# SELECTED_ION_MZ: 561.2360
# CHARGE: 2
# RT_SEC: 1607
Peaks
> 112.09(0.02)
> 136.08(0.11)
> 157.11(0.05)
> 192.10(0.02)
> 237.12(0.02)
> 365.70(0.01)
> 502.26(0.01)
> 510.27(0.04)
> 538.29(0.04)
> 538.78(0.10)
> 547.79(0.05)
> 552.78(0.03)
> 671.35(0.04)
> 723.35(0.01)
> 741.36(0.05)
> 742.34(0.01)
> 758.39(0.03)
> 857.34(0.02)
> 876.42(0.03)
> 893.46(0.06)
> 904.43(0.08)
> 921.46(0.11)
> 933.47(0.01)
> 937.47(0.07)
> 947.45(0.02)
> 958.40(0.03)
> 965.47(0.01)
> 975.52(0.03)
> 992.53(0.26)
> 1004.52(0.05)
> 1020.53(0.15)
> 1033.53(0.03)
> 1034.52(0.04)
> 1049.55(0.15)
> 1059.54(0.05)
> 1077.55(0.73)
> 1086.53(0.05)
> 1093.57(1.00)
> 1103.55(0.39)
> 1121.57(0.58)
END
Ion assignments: {"857.34": "y(7)", "958.40": "y(8) +T", "237.12": "a(2)", "136.08": "immonium Y"}
Rank 1: YTDSSYEEK
Probability: 0.90
Modified residues: none; Elemental formula: C48H68N10O21; Cleavages seen: 2 of 8; Measured neutral mass: 1120.457 Da

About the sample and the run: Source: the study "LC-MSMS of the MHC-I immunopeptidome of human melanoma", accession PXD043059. The sample was sourced from Homo sapiens. Experimental condition: extract: MHC class I immunoprecipitated peptides. Enzyme: none (no digestion step). Instrument used: orbitrap.